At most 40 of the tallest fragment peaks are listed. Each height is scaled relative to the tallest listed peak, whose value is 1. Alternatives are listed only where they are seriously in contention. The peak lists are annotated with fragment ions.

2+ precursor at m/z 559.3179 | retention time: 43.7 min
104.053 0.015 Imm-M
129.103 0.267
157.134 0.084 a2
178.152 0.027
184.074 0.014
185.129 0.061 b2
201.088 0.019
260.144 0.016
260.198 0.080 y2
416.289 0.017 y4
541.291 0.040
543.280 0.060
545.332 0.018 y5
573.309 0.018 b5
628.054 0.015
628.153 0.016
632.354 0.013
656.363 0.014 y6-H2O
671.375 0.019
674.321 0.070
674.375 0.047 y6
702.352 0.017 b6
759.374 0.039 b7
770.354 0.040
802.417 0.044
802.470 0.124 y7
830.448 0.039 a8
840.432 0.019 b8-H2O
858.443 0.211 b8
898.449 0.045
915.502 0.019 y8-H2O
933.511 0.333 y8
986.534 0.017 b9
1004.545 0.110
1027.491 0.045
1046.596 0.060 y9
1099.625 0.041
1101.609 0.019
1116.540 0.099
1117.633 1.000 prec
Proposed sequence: ALMKEEGVKL, probability 99%
Modified residues: none
Theoretical neutral mass: 1116.6213 Da
Backbone bonds with an ion: 9 of 9
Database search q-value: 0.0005
Species: Homo sapiens
Precursor neutral mass: 1116.621 Da

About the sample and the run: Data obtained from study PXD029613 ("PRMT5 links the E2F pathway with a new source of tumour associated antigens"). Derived from Homo sapiens. The samples were not digested with a protease. Source instrument: Orbitrap Fusion Lumos.